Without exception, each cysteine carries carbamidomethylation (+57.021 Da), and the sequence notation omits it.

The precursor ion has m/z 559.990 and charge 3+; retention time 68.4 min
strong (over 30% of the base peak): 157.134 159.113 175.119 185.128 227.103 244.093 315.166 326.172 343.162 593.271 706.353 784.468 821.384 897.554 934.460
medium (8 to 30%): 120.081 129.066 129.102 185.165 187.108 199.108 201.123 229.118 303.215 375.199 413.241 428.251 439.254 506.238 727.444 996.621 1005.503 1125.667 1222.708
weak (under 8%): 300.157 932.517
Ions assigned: 175.119 is y1 +R, 303.215 is y2 +K, 727.444 is y6, 784.468 is y7 +G, 897.554 is y8 +L, 996.621 is y9 +V, 1125.667 is y10 +E, 1222.708 is y11 +P, 129.066 is b2 +AG, 244.093 is b3 +D, 343.162 is b4 +V, 315.166 is a4, 326.172 is internal PEV, 439.254 is internal VIPE
Peptide matches:
- AGDVIPEVLGPVVEKR 99%
Modified residues: none
Theoretical neutral mass: 1676.9461 Da
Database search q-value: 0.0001
Stretches of unproven order: A1-G2, P11-E14
Likely interfering peptide: LALDLSMAER [z=2] - 185.128 is b2, 375.199 is y3, 413.241 is b4, 506.238 is y4, 593.271 is y5, 706.353 is y6, 821.384 is y7, 1005.503 is y9

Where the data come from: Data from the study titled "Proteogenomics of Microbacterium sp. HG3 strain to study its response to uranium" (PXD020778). The analysed material came from Microbacterium sp. Sample conditions: strain: HG3. Protease: trypsin. Tandem mass spectra were obtained on Q Exactive HF.